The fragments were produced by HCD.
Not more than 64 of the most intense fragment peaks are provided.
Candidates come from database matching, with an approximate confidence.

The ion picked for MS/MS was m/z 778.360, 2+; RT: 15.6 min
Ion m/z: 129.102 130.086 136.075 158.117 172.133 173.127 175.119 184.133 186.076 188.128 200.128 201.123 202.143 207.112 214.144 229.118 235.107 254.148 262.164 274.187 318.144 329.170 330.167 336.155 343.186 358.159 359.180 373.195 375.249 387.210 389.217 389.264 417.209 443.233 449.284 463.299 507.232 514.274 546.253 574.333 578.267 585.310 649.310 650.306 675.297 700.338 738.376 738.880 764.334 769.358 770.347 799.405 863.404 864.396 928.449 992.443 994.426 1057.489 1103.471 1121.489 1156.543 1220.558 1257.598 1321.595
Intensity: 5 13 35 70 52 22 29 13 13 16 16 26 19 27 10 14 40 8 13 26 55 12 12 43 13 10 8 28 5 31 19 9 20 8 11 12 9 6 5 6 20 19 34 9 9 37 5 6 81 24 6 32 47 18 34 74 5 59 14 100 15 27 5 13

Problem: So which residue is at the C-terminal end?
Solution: It is arginine (R).

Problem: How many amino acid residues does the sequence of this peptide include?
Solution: Residue count: 14.

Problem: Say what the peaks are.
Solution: y10 = 1121.489, y7 = 764.334, y9 = 992.443, y10-CH4SO = 1057.489, b3-H2O = 318.144, y8 = 863.404, b3 = 336.155, b2 = 235.107, y7-CH4SO = 700.338, Imm-Y = 136.075, y6 = 649.310, y9-CH4SO = 928.449, y8-CH4SO = 799.405, y1 = 175.119, a2 = 207.112, y11 = 1220.558, int TV = 201.123, precursor-H2O++ = 769.358, int TV-CO = 173.127, y5 = 578.267, b4-H2O = 417.209, y6-CH4SO = 585.310, y10-H2O = 1103.471, int VE = 229.118, y12 = 1321.595, int TVE = 330.167, int VEE = 358.159, y4 = 507.232, b6-H2O = 675.297, y4-CH4SO = 443.233, y5-CH4SO = 514.274, y12-CH4SO = 1257.598, b5-H2O = 546.253

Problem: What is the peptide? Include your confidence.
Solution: YATVEEVDAAM(+15.99)NAR
Estimated confidence: very high
Alternatives: none

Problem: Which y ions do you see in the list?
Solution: y1, y4, y5, y6, y7, y8, y9, y10, y11 and y12.

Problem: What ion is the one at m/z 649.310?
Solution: The ion y6 gives the peak at m/z 649.310; it corresponds to the last 6 residues (AAMNAR), charge 1+.